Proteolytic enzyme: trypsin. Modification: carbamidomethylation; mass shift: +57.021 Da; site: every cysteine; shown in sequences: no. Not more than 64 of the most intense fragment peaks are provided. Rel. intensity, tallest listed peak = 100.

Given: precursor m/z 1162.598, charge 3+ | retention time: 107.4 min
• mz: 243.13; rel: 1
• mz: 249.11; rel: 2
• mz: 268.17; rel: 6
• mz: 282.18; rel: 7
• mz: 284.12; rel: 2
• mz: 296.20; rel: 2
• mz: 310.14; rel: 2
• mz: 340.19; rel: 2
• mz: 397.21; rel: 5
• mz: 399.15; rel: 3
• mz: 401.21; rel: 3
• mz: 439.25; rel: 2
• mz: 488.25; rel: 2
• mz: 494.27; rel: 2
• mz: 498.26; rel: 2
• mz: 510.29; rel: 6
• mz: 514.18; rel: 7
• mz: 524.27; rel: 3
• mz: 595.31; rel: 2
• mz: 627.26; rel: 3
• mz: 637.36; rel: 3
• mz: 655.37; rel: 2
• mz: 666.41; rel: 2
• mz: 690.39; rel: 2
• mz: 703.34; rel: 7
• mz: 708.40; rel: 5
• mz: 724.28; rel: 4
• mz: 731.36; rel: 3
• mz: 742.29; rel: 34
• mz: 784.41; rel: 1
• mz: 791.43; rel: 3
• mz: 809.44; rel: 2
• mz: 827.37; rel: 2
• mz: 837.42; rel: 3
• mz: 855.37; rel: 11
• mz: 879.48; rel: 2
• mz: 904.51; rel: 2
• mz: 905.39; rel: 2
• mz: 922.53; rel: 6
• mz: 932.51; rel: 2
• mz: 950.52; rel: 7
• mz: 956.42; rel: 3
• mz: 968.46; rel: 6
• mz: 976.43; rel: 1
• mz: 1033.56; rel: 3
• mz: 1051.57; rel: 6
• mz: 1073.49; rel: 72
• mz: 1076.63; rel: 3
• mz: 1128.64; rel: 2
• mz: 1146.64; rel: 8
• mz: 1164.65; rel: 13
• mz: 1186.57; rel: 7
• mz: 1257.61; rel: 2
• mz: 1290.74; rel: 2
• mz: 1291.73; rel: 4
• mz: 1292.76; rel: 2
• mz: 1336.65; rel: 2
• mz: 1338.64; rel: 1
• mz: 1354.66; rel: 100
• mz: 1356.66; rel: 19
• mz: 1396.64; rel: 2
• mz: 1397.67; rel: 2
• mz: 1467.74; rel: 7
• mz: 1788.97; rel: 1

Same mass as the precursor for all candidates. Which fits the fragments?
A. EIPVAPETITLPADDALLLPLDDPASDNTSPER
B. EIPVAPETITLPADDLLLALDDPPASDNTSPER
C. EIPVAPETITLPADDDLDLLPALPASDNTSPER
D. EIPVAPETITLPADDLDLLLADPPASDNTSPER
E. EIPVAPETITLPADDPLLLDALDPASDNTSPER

EIPVAPETITLPADDDLDLLPALPASDNTSPER, option C. Looking at matched b and y ions, we get 14 for A, 15 for B, 17 for C, 14 for D and 14 for E.

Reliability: 90%
Fragment assignments: b2 = 243.13, int(PVA) = 268.17, int(LPA) = 282.18, int(PAD) = 284.12, b3 = 340.19, int(VAPE) = 397.21, int(PADD) = 399.15, y3 = 401.21, b4 = 439.25, y4 = 488.25, b5 = 510.29, int(PADDD) = 514.18, int(PVAPET) = 595.31, int(PADDDL) = 627.26, int(PETITL) = 655.37, y6 = 703.34, y8 = 905.39, a9 = 922.53, b9-H2O = 932.51, b9 = 950.52, y9 = 976.43, b10-H2O = 1033.56, b10 = 1051.57, y10 = 1073.49, b11-H2O = 1146.64, b11 = 1164.65, y11 = 1186.57, y12 = 1257.61, y13-H2O = 1336.65, y13 = 1354.66, y14 = 1467.74